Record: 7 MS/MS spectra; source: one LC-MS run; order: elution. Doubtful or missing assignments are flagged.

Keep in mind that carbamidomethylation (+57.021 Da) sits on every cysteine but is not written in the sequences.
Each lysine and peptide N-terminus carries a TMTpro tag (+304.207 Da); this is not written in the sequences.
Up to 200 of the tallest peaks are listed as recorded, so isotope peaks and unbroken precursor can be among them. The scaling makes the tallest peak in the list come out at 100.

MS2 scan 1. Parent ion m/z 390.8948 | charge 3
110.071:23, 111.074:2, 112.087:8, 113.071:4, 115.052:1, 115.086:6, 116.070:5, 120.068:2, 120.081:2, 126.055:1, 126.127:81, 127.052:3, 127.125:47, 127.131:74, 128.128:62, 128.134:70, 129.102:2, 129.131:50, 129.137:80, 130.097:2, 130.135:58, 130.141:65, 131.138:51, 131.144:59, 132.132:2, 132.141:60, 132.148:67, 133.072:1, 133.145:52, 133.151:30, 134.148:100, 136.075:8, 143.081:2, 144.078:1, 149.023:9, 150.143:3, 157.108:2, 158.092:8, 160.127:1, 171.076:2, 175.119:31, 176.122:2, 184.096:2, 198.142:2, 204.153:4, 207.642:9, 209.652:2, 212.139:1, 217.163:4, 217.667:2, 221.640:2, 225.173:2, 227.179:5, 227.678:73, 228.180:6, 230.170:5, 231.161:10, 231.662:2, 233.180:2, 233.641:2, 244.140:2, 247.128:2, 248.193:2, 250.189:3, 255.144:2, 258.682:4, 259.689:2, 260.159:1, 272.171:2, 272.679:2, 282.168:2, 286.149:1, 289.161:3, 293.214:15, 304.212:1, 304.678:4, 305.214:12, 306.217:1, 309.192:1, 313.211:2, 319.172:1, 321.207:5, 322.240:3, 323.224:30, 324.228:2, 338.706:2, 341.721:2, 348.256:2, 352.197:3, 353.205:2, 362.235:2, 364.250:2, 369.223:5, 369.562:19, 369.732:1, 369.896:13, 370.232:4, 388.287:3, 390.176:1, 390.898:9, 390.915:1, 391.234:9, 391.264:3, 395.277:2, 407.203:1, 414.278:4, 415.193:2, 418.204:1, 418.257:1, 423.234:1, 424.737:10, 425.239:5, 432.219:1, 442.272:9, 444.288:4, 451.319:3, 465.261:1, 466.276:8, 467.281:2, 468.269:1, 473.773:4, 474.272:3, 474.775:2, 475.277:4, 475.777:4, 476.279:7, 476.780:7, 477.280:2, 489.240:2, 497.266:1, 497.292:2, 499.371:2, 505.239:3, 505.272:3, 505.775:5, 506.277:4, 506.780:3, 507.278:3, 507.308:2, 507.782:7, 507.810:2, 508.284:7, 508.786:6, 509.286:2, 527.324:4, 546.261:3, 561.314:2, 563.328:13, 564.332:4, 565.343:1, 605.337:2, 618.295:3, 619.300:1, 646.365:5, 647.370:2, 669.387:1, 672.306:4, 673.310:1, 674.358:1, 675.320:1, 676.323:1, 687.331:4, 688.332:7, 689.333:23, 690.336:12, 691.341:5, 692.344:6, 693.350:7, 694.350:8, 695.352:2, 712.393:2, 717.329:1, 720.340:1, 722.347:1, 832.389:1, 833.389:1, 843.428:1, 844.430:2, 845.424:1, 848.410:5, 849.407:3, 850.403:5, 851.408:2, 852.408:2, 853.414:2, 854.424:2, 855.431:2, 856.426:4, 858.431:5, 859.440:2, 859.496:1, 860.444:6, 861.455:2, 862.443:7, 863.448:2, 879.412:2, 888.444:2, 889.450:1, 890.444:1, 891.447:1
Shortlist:
#1 RM[Oxidation]PPPPR [99%]
Formula: C45[13C]7H88N14[15N]2O12S; Error: -3.3 ppm; Protein match: Serine/arginine repetitive matrix protein 1 (SRRM1, Q8IYB3); Position in protein: 331-337; Order taken from the database: none
Matched peaks:
Imm-R-17 112.087
reporter 126.127
reporter 127.125
reporter 127.131
reporter 128.128
reporter 128.134
reporter 129.131
reporter 129.137
reporter 130.135
reporter 130.141
reporter 131.138
reporter 131.144
reporter 132.141
reporter 132.148
reporter 133.145
reporter 133.151
reporter 134.148
y_1-18 157.108
y_1-17 158.092
y_1 175.119
y_1 isotope 176.122
b_1(2+) 231.161
b_1(2+) isotope 231.662
y_4(2+) 233.641
y_2-17 255.144
y_2 272.171
y_5(2+) 282.168
b_2(2+) 304.678
tag ion 305.214
tag ion isotope 306.217
y_3-17 352.197
y_3 369.223
p-64(3+) 369.562
p-64(3+) isotope 369.896
p-64(3+) 2nd isotope 370.232
p(3+) 390.898
p(3+) isotope 391.234
y_4 466.276
y_4 isotope 467.281
y_5 563.328
y_5 isotope 564.332
y_6-64 646.365
y_6-64 isotope 647.370

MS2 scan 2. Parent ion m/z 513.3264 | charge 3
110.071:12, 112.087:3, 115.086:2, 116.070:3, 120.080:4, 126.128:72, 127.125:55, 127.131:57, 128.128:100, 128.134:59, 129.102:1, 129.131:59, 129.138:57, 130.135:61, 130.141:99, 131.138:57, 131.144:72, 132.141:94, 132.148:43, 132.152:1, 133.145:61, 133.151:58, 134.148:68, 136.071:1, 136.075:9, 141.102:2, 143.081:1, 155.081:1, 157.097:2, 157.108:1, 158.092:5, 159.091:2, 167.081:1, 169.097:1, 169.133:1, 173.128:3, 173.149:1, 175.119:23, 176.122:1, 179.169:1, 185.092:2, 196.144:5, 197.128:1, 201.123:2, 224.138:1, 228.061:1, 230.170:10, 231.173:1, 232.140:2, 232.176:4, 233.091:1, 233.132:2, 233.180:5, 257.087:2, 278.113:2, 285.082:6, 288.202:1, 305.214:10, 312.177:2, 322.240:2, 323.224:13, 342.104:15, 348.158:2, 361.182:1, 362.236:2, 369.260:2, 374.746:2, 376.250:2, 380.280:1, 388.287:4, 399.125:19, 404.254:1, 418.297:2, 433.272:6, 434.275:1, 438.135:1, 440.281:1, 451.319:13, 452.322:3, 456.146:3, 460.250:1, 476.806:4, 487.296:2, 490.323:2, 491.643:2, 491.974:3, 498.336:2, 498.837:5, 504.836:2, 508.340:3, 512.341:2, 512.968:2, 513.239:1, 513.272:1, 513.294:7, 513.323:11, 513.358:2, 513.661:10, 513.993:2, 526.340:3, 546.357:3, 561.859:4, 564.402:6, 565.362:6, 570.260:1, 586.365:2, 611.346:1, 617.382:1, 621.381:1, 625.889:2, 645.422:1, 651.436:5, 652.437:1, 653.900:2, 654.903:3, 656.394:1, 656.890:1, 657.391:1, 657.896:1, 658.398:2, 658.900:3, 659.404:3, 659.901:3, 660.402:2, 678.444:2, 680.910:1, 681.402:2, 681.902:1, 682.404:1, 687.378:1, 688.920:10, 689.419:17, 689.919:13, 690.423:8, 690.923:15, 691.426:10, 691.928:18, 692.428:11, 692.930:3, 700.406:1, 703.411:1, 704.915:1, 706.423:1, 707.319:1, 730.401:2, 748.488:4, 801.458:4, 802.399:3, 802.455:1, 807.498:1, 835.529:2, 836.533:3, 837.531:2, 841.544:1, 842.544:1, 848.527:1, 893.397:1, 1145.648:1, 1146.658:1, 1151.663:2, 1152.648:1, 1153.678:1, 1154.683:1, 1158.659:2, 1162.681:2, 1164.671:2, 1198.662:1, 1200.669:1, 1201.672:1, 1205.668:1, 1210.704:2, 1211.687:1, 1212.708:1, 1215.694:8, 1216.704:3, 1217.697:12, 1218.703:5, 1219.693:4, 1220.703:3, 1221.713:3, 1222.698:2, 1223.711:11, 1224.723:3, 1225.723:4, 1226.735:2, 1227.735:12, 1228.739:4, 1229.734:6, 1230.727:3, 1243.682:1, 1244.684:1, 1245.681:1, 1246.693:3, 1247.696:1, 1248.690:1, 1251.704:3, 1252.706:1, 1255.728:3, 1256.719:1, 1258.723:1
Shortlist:
#1 KTNVAQIR [90%]
Formula: C55[13C]14H122N16[15N]4O18; Error: -1.5 ppm; Protein match: AMP deaminase 3 (AMPD3, Q01432); Position in protein: 731-738; Order taken from the database: none
Matched peaks:
Imm-R-17 112.087
reporter 126.128
reporter 127.125
reporter 127.131
reporter 128.128
reporter 128.134
reporter 129.131
reporter 129.138
reporter 130.135
reporter 130.141
reporter 131.138
reporter 131.144
reporter 132.141
reporter 132.148
reporter 132.152
reporter 133.145
reporter 133.151
reporter 134.148
y_1-18 157.108
y_1-17 158.092
y_1 175.119
y_1 isotope 176.122
y_2 288.202
tag ion 305.214
b_1(2+) 369.260
b_3(2+) 476.806
y_4 487.296
p(3+) 513.323
p(3+) isotope 513.661
p(3+) 2nd isotope 513.993
b_4(2+) 526.340
b_5(2+) 561.859
y_5 586.365
b_6(2+) 625.889
y_6 700.406
y_7 801.458
y_7 isotope 802.455

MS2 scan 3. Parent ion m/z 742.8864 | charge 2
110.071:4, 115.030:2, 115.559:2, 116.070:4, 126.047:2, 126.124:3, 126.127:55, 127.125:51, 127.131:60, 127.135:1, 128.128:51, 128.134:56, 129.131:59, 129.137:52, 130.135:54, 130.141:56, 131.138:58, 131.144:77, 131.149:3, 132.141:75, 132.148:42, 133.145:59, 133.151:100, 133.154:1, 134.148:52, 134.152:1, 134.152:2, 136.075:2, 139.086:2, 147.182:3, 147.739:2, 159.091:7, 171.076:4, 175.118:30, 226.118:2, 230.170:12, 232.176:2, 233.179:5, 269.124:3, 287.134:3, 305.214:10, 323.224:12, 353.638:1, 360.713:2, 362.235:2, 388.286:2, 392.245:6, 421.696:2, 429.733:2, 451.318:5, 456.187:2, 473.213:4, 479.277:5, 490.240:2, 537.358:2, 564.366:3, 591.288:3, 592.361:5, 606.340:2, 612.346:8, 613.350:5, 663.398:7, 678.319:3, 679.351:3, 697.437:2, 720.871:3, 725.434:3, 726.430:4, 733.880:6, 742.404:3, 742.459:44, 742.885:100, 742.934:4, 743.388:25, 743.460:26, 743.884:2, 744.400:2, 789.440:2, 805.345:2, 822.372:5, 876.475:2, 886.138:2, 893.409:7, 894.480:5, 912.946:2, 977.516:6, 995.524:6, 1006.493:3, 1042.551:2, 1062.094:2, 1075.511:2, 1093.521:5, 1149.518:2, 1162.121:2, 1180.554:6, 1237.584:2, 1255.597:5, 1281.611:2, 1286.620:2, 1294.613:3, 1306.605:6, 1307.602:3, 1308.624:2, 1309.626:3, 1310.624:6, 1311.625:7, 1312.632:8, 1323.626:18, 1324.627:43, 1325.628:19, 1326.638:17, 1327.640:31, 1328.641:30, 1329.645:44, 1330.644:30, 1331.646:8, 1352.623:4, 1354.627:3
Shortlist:
#1 SSIAGSSTWER [99%]
Formula: C57[13C]7H102N16[15N]2O22; Error: -0.6 ppm; Protein match: Equilibrative nucleoside transporter 1 (SLC29A1, Q99808); Position in protein: 316-326; Order taken from the database: G5-S6, W9-E10
Matched peaks:
reporter 126.124
reporter 126.127
reporter 127.125
reporter 127.131
reporter 127.135
reporter 128.128
reporter 128.134
reporter 129.131
reporter 129.137
reporter 130.135
reporter 130.141
reporter 131.138
reporter 131.144
reporter 131.149
reporter 132.141
reporter 132.148
reporter 133.145
reporter 133.151
reporter 133.154
reporter 134.148
reporter 134.152
reporter 134.152
Imm-W 159.091
y_1 175.118
y_2-17 287.134
tag ion 305.214
b_1 392.245
y_3-17 473.213
b_2 479.277
y_3 490.240
a_3 564.366
y_4 591.288
b_3 592.361
b_4 663.398
y_5 678.319
p-18(2+) 733.880
p(2+) 742.885
p(2+) isotope 743.388
p(2+) 2nd isotope 743.884
b_6-18 789.440
y_7-17 805.345
y_7 822.372
b_7-18 876.475
y_8 893.409
b_7 894.480
b_8-18 977.516
b_8 995.524
y_9 1006.493
y_10-18 1075.511
y_10 1093.521

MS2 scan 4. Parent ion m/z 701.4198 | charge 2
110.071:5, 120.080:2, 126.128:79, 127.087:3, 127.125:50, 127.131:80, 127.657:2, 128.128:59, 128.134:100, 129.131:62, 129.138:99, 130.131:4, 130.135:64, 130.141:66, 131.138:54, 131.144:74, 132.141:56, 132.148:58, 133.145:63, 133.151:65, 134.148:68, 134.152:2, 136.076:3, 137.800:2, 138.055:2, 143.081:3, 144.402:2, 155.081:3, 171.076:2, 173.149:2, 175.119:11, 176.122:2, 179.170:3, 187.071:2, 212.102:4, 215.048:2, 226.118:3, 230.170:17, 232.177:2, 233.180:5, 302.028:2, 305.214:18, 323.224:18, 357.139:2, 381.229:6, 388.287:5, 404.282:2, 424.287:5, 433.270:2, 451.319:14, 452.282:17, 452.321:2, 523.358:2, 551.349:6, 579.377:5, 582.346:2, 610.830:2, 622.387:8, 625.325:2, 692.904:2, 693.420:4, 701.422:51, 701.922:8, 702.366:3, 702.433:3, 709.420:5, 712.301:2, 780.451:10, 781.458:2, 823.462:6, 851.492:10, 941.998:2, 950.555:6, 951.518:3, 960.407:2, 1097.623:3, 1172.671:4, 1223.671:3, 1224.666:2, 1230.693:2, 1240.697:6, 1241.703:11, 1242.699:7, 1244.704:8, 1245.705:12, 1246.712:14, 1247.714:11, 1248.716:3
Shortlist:
#1 FVASNQK [99%]
Formula: C51[13C]14H106N12[15N]4O17; Error: -1.6 ppm; Protein match: Leukocyte surface antigen CD47 (CD47, Q08722); Position in protein: 291-297; Order taken from the database: none
Matched peaks:
Imm-F 120.080
reporter 126.128
reporter 127.125
reporter 127.131
reporter 128.128
reporter 128.134
reporter 129.131
reporter 129.138
reporter 130.131
reporter 130.135
reporter 130.141
reporter 131.138
reporter 131.144
reporter 132.141
reporter 132.148
reporter 133.145
reporter 133.151
reporter 134.148
reporter 134.152
tag ion 305.214
a_1 424.287
y_1 451.319
b_1 452.282
y_1 isotope 452.321
a_2 523.358
b_2 551.349
y_2 579.377
b_3 622.387
p-17(2+) 692.904
y_3 693.420
p(2+) 701.422
p(2+) isotope 701.922
b_4 709.420
y_4 780.451
y_4 isotope 781.458
b_5 823.462
y_5 851.492
y_6 950.555
b_6 951.518

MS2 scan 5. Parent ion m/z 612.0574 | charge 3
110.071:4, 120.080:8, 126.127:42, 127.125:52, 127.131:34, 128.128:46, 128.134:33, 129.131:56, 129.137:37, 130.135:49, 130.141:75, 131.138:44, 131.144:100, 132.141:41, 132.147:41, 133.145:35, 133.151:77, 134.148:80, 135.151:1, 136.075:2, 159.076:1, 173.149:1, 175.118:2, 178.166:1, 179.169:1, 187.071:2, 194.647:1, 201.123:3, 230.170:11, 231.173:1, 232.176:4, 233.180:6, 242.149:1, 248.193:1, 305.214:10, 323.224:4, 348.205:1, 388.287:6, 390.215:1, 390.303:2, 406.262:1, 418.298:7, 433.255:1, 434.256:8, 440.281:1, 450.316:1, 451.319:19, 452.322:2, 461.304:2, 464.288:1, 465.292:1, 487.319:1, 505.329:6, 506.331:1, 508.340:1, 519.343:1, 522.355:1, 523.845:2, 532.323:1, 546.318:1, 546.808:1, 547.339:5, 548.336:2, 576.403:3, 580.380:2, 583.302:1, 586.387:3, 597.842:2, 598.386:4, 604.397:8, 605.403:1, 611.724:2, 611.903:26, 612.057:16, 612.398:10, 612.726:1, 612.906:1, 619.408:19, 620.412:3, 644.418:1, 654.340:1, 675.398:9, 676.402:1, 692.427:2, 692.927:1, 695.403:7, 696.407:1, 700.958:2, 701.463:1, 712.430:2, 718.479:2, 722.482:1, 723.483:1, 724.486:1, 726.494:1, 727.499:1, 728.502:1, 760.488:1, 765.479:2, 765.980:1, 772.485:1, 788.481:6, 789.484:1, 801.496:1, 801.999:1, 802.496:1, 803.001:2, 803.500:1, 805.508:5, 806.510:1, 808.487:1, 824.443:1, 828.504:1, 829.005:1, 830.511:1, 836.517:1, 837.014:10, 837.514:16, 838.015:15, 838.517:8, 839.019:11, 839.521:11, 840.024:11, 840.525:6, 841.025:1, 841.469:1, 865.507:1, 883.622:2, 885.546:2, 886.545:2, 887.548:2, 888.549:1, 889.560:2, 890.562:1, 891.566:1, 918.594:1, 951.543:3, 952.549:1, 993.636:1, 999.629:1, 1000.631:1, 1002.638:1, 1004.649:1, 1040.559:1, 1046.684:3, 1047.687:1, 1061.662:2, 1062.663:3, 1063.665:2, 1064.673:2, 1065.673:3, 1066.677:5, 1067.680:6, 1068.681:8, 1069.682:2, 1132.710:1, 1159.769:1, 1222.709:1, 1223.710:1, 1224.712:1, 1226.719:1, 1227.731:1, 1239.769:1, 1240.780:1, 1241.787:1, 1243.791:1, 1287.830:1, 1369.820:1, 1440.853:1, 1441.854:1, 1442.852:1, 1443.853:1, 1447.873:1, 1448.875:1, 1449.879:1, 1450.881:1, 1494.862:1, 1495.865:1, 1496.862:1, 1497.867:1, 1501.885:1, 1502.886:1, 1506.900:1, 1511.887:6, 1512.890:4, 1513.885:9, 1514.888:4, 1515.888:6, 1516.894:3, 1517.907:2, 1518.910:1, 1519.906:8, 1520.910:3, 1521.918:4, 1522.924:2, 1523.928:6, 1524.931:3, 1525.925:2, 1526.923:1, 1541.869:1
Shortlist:
#1 EIQIYKK [98%]
Formula: C67[13C]21H147N13[15N]6O21; Error: -2.3 ppm; Protein match: Apolipoprotein B-100 (APOB, P04114); Position in protein: 3767-3773; Order taken from the database: none
Matched peaks:
reporter 126.127
reporter 127.125
reporter 127.131
reporter 128.128
reporter 128.134
reporter 129.131
reporter 129.137
reporter 130.135
reporter 130.141
reporter 131.138
reporter 131.144
reporter 132.141
reporter 132.147
reporter 133.145
reporter 133.151
reporter 134.148
reporter 135.151
Imm-Y 136.075
tag ion 305.214
a_1 406.262
b_1 434.256
y_1 451.319
y_1 isotope 452.322
a_2 519.343
y_3(2+) 523.845
b_2 547.339
p(3+) 612.057
y_5(2+) 644.418
b_3 675.398
b_3 isotope 676.402
b_6(2+) 692.427
b_6(2+) isotope 692.927
y_6(2+) 700.958
y_6(2+) isotope 701.463
a_4 760.488
b_4 788.481
b_4 isotope 789.484
int(QIYK) 837.514
int(QIYK) isotope 838.517
y_2 883.622
b_5 951.543
b_5 isotope 952.549
y_3 1046.684
y_3 isotope 1047.687
y_4 1159.769
y_5 1287.830

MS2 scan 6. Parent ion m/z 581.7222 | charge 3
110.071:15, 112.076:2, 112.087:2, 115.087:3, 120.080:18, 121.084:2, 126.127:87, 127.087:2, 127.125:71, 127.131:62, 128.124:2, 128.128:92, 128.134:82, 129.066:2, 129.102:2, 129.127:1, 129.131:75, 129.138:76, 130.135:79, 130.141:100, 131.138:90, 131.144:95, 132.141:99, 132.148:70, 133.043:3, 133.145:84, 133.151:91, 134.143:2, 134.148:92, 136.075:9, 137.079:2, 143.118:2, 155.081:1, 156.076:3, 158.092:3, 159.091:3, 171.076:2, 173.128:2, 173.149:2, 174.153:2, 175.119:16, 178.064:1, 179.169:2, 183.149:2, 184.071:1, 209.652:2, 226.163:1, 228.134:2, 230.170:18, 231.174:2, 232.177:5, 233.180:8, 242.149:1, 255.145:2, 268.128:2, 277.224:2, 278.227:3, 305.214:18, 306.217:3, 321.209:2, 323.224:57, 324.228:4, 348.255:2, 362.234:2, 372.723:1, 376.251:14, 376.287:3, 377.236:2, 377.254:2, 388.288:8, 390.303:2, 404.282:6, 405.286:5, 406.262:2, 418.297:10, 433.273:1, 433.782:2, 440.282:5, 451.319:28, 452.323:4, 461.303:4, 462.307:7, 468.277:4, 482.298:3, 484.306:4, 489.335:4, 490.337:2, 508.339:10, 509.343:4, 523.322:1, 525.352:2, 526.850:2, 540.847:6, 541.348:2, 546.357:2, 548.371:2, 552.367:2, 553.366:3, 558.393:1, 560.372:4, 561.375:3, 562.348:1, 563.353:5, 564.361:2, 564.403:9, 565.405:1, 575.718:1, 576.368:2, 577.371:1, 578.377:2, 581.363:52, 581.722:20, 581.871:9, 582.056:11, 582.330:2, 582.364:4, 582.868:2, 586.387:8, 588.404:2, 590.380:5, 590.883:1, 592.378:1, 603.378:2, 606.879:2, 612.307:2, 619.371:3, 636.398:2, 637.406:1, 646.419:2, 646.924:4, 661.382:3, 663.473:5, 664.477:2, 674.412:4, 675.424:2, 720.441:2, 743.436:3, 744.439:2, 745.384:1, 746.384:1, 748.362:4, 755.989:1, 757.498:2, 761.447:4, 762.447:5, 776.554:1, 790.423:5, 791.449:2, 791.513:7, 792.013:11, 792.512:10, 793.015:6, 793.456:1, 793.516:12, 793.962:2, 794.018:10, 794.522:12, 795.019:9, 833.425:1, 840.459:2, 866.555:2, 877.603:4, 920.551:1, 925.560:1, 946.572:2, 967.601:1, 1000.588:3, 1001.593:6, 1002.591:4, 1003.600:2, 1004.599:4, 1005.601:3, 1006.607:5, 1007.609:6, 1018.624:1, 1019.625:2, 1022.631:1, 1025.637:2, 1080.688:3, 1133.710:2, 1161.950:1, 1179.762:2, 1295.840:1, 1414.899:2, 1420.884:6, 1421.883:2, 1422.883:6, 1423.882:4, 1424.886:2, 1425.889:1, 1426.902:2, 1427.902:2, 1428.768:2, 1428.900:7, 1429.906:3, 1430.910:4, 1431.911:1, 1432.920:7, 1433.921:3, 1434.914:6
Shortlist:
#1 KETIVLK [45%]
#2 KETLVLK [45%]
Leucine and isoleucine cannot be told apart here.
Matched peaks, taking the likeliest candidate:
reporter 126.127
reporter 127.125
reporter 127.131
reporter 128.124
reporter 128.128
reporter 128.134
reporter 129.127
reporter 129.131
reporter 129.138
reporter 130.135
reporter 130.141
reporter 131.138
reporter 131.144
reporter 132.141
reporter 132.148
reporter 133.145
reporter 133.151
reporter 134.143
reporter 134.148
y_1(2+) 226.163
tag ion 305.214
tag ion isotope 306.217
b_2(2+) 433.782
y_1 451.319
y_1 isotope 452.323
b_3(2+) 484.306
b_4(2+) 540.847
b_4(2+) isotope 541.348
y_2 564.403
y_2 isotope 565.405
p-18(3+) 575.718
p(3+) 581.722
p(3+) isotope 582.056
b_5(2+) 590.380
b_5(2+) isotope 590.883
b_6(2+) 646.924
y_3 663.473
y_3 isotope 664.477
y_4 776.554
b_2 866.555
y_5 877.603
b_3 967.601
b_4 1080.688
b_5 1179.762

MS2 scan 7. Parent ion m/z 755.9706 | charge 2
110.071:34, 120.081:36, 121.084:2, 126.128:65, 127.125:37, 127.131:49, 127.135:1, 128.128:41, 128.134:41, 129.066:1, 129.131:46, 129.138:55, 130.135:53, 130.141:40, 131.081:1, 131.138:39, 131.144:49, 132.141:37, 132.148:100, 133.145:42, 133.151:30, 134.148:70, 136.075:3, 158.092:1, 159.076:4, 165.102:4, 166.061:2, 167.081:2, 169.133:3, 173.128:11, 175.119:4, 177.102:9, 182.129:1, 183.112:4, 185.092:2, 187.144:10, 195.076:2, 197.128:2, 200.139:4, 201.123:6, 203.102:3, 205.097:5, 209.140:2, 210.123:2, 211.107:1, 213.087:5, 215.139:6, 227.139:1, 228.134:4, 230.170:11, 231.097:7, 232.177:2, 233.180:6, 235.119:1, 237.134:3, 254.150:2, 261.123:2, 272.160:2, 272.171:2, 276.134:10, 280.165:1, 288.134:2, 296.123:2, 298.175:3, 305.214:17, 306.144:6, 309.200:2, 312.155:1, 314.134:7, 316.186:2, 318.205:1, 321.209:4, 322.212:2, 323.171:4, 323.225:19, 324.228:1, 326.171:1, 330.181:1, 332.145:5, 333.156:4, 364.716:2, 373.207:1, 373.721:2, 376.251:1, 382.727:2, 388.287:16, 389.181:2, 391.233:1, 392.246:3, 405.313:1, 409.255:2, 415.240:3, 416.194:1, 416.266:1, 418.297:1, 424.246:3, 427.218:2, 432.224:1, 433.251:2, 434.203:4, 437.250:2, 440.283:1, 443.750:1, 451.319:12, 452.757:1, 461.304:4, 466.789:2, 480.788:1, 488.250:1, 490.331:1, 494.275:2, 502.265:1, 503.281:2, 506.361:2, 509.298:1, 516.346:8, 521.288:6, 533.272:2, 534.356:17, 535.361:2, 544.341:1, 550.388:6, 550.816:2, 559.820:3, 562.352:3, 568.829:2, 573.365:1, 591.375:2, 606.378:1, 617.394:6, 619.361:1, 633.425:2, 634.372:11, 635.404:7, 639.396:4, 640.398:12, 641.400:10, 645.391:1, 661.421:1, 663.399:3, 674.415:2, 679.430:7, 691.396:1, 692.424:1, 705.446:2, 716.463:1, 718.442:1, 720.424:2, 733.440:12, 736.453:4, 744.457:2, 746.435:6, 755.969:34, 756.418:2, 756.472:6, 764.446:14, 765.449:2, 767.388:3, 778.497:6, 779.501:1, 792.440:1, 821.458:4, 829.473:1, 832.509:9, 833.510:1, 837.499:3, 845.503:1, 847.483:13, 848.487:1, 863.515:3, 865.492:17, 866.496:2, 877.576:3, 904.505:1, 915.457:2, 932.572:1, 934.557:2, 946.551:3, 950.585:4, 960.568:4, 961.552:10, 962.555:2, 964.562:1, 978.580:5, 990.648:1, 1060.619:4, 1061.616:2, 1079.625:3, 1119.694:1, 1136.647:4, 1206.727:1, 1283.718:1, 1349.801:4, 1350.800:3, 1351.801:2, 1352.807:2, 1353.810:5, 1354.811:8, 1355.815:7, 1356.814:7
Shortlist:
#1 SELVVEVK [99%]
Formula: C56[13C]14H121N11[15N]4O20; Error: +0.2 ppm; Protein match: Cell surface glycoprotein MUC18 (MCAM, P43121); Position in protein: 606-613; Order taken from the database: none
Matched peaks:
reporter 126.128
reporter 127.125
reporter 127.131
reporter 127.135
reporter 128.128
reporter 128.134
reporter 129.131
reporter 129.138
reporter 130.135
reporter 130.141
reporter 131.138
reporter 131.144
reporter 132.141
reporter 132.148
reporter 133.145
reporter 133.151
reporter 134.148
tag ion 305.214
b_1 392.246
y_1 451.319
b_2-18 503.281
b_2 521.288
y_2 550.388
a_3 606.378
b_3 634.372
y_3-18 661.421
y_3 679.430
a_4 705.446
b_4 733.440
p(2+) 755.969
p(2+) isotope 756.472
y_4 778.497
y_4 isotope 779.501
b_5 832.509
b_5 isotope 833.510
b_6 961.552
b_6 isotope 962.555
y_6 990.648
b_7 1060.619
b_7 isotope 1061.616
y_7 1119.694

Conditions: Biological source: Homo sapiens. Proteolysis was carried out with trypsin. Setup: Orbitrap Exploris 480, HCD.